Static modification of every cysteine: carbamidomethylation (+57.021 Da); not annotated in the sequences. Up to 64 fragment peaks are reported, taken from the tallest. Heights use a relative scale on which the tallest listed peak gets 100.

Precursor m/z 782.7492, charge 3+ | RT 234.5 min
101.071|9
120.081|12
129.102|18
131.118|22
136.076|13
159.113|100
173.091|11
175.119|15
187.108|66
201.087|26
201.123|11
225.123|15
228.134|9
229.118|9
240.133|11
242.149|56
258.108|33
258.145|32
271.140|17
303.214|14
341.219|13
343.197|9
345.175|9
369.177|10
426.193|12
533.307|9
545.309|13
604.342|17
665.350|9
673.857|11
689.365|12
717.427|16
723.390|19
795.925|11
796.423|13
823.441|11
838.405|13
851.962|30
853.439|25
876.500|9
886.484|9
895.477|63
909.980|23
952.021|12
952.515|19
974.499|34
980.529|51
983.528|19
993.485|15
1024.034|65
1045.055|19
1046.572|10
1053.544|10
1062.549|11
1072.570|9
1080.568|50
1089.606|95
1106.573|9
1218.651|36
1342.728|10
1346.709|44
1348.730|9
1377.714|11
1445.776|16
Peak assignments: Imm-Q = 101.071 | Imm-F = 120.081 | a2 = 159.113 | int AT = 173.091 | y1 = 175.119 | b2 = 187.108 | int AE = 201.087 | int LS = 201.123 | int VQ = 228.134 | b3-H2O = 240.133 | int QL = 242.149 | int QE = 258.108 | b3 = 258.145 | y2 = 303.214 | int LVQ = 341.219 | int LSGS = 345.175 | b4-H2O = 369.177 | y4 = 533.307 | y9²⁺ = 545.309 | y5 = 604.342 | y11-NH3²⁺ = 665.350 | y11²⁺ = 673.857 | y6 = 717.427 | y12²⁺ = 723.390 | y14²⁺ = 823.441 | y15²⁺ = 851.962 | y16²⁺ = 895.477 | y17²⁺ = 952.021 | y17²⁺ isotope = 952.515 | y18²⁺ = 980.529 | y19²⁺ = 1045.055 | y9-NH3 = 1072.570 | y20²⁺ = 1080.568 | y9 = 1089.606 | y10 = 1218.651 | y11 = 1346.709 | y12 = 1445.776
Peptide call: SVAEGLSGSLVQEPFQLATEKR
Match confidence: secure
Close rivals: -
Mods: none
Elemental formula: C102H168N28O35
Calculated monoisotopic mass: 2345.2227 Da
Error: +1.3 ppm
Matched intensity: 69%
Cleavages seen: 16 of 21
Source protein: Targeting protein for Xklp2 (TPX2, Q9ULW0)
Taxon: Homo sapiens
Neutral mass: 2345.226 Da
Stretches of unproven order: S1-V2, S9-L10, P14-Q16, T19-E20

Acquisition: Organism: Homo sapiens. Sample details: strain: HCC1143; material: cells; extract: HLA class I bound peptides (immunoprecipitation); method: Q Exactive. Ions fragmented via HCD.